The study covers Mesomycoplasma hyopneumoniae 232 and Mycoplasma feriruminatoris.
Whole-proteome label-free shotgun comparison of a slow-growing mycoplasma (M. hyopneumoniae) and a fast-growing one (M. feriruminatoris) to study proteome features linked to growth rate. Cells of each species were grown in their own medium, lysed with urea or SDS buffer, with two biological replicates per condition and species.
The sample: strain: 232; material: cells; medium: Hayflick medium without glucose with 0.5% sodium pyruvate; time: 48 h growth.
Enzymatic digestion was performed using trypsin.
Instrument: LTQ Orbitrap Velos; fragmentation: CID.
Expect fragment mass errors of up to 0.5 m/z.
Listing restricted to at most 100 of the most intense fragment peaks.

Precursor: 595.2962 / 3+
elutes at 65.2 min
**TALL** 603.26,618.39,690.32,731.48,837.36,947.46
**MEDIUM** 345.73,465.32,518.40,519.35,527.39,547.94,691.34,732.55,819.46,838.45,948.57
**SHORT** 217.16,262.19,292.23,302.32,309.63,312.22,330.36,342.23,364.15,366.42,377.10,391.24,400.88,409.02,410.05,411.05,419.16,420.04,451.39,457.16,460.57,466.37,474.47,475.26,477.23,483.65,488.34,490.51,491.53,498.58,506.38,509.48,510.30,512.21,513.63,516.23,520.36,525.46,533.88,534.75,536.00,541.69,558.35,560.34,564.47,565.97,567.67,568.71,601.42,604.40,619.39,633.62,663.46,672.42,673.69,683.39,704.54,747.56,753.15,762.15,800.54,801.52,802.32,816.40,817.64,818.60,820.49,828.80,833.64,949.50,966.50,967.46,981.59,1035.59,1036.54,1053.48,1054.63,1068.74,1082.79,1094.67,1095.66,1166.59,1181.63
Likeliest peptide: KYQVVISEFSPEDDK
Confidence in the match: 99%
Calculated mass: 1782.8676 Da | Share of listed intensity explained: 78% | Backbone bonds with an ion: 10 of 14 | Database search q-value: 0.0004 | Species: Mesomycoplasma hyopneumoniae | Measured neutral mass: 1782.867 Da | Order not fixed by the main ion series: K1-Y2, Q3-V4, P11-E12, D14-K15
Peak identities: 262.19: y2; 292.23: b2; 302.32: y5²⁺; 345.73: y6²⁺; 366.42: b6²⁺; 377.10: y3; 400.88: b7-H2O²⁺; 410.05: b7²⁺; 419.16: y7²⁺; 465.32: b8-H2O²⁺; 474.47: b8²⁺; 518.40: y9-H2O²⁺; 519.35: b4; 520.36: b4 isotope; 527.39: y9²⁺; 547.94: b9²⁺; 603.26: y5; 604.40: y5 isotope; 618.39: b5; 619.39: b5 isotope; 690.32: y6; 691.34: y6 isotope; 704.54: b12²⁺; 731.48: b6; 732.55: b6 isotope; 753.15: b13-H2O²⁺; 762.15: b13²⁺; 800.54: b7-H2O; 818.60: b7; 819.46: b14²⁺ or y14-H2O²⁺; 837.36: y7; 838.45: y7 isotope; 947.46: b8; 948.57: b8 isotope; 966.50: y8; 967.46: y8 isotope; 1053.48: y9; 1054.63: y9 isotope; 1094.67: b9; 1095.66: b9 isotope; 1166.59: y10; 1181.63: b10